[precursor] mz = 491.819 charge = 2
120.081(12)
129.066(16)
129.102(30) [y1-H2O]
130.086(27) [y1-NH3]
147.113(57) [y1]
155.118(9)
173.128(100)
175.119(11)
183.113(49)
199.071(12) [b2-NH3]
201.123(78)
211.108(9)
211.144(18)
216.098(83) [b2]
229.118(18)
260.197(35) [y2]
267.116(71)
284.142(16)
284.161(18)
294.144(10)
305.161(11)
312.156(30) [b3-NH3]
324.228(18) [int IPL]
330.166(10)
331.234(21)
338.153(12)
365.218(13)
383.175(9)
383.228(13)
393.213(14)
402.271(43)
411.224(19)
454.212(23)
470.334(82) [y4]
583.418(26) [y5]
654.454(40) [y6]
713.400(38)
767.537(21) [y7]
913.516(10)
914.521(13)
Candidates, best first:
* TNIAIPLLK	99%
Modified residues: none | Molecular formula: C46H83N11O12 | Calculated monoisotopic mass: 981.6223 Da | Intensity explained: 40% | Bond coverage: 6 of 8 | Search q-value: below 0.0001 | Observed mass: 981.623 Da | Residues whose order the peaks leave open: T1-N2, P6-L7

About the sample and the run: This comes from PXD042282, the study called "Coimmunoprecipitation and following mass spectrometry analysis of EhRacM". The origin of the sample is Entamoeba histolytica HM-1:IMSS. Conditions of this sample: strain: HM-1:IMSS; material: trophozoites; genotype: HA-EhRacM overexpression; treatment: DSP crosslinking; medium: BIS medium; extract: anti-HA co-immunoprecipitation eluate. Proteins were digested with trypsin. The instrument used was Orbitrap Fusion Lumos.